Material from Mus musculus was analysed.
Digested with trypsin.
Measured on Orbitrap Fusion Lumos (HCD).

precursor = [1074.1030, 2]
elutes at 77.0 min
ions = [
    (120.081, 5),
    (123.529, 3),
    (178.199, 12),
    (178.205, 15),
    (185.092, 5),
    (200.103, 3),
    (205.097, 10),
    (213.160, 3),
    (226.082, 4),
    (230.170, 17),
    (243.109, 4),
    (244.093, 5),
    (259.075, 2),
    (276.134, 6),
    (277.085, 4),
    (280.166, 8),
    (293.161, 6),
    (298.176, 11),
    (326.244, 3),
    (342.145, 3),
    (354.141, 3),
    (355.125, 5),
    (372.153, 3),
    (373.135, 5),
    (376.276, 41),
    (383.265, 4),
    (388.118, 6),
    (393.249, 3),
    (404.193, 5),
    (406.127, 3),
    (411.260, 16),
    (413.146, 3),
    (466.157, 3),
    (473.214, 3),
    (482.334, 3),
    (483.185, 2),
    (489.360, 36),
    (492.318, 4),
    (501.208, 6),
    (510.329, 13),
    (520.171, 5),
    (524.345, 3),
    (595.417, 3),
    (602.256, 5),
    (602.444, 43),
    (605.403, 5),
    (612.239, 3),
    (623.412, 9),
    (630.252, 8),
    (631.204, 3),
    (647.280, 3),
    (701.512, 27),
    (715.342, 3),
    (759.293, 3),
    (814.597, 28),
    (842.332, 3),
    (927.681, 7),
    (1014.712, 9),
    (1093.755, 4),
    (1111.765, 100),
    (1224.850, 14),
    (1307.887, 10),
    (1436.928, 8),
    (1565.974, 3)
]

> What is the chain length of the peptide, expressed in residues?
It contains 17 residues.

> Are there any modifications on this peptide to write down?
Yes. Reportable: oxidation on M8 and a TMT 6/10/11-plex tag on K17.

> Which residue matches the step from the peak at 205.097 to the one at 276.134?
The spacing of 71.037 matches alanine (A), whose residue mass is 71.037.

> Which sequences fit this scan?
FGAQNEEM[Oxidation]LPSILVLLK[TMT6plex] 99%

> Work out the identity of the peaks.
376.276: y1, 489.360: y2, 602.444: y3, 701.512: y4, 814.597: y5, 927.681: y6, 1014.712: y7, 1111.765: y8, 1224.850: y9, 205.097: b2, 276.134: b3, 404.193: b4, 647.280: b6, 1093.755: y8-18, 1307.887: y10-64, 1436.928: y11-64, 1565.974: y12-64, 501.208: b5-17, 630.252: b6-17, 759.293: b7-17, 185.092: internal PS, 200.103: internal AQ, 213.160: internal LV, 226.082: internal NE-18, 243.109: internal QN, 244.093: internal NE, 259.075: internal EM[Oxidation]-18, 277.085: internal EM[Oxidation], 280.166: internal LPS-18, 298.176: internal LPS, 326.244: internal ILV, 354.141: internal QNE-18, 355.125: internal NEE-18, 372.153: internal QNE, 373.135: internal NEE, 388.118: internal EEM[Oxidation]-18, 406.127: internal EEM[Oxidation], 411.260: internal LPSI, 510.329: internal PSILV, 520.171: internal NEEM[Oxidation], 623.412: internal PSILVL, 120.081: imm(F), 230.170: cleaved tag

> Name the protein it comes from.
Coatomer subunit gamma-1 (Copg1, Q9QZE5), residues 498 to 514.